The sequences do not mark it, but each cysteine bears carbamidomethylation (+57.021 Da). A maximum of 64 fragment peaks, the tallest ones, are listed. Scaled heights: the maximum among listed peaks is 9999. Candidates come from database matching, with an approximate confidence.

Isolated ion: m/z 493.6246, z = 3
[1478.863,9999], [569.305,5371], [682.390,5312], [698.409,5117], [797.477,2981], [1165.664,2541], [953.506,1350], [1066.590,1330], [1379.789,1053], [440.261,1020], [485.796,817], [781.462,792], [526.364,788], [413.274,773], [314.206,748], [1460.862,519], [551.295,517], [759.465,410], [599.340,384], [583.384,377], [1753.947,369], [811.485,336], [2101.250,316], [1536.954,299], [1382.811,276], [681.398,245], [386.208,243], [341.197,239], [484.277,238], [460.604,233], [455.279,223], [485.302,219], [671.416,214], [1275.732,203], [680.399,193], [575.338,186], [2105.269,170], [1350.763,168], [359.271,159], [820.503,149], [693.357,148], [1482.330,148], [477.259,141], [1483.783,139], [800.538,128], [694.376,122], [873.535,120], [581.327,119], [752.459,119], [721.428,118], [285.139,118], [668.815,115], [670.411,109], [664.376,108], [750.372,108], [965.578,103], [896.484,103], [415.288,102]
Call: VK[hydroxyisobutyryl]VLGDVIEVHGK
How sure: medium, 65%
Neutral mass: 1477.852 Da
Marked peaks:
ion	m/z
b2+	314.206
y3+	341.197
b3+	413.274
y4+	440.261
y12+++	460.604
y9++	477.259
b4+	526.364
y5-H2O+	551.295
y5+	569.305
b5+	583.384
y6-H2O+	664.376
a6+	670.411
b6-H2O+	680.399
y12-H2O++	681.398
y6+	682.390
b6+	698.409
y7+	781.462
b7+	797.477
y8+	896.484
y9+	953.506
y10+	1066.590
y11+	1165.664
b11+	1275.732
y12+	1379.789
prec+	1478.863

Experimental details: Organism of origin: Mus musculus. Sample conditions: material: kidney. Proteolysis: trypsin. Mass spectrometer used: timsTOF Pro. Fragment m/z values are singly charged equivalents where a charge could be assigned, and as recorded otherwise.